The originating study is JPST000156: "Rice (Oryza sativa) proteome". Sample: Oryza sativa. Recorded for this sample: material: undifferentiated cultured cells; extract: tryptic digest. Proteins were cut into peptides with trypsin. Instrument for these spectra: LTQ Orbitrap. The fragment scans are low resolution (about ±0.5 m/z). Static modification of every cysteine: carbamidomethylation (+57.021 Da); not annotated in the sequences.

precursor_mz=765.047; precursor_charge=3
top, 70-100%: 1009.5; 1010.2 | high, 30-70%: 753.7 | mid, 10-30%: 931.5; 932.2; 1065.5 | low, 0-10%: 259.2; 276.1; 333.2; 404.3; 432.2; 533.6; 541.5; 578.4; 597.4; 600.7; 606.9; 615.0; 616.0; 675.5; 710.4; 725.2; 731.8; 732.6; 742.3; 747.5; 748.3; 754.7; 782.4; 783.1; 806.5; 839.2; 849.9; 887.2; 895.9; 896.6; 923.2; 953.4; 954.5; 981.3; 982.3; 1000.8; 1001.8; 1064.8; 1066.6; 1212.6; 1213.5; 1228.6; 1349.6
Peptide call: FQGVANLTLHFPENFGGDTTK (prob. 99%)
Calculated mass: 2292.1175 Da
Share of listed intensity explained: 41%
Bond coverage: 7 of 20
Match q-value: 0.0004
Measured neutral mass: 2292.119 Da
Peak labels: 259.2 b2-NH3, 276.1 b2, 333.2 b3, 404.3 a4, 533.6 y10(2+), 606.9 y11(2+), 675.5 y12(2+), 895.9 y16(2+), 931.5 y17(2+), 981.3 y18(2+), 1009.5 y19(2+), 1065.5 y10, 1066.6 y10 13C, 1212.6 y11, 1213.5 y11 13C, 1228.6 b11, 1349.6 y12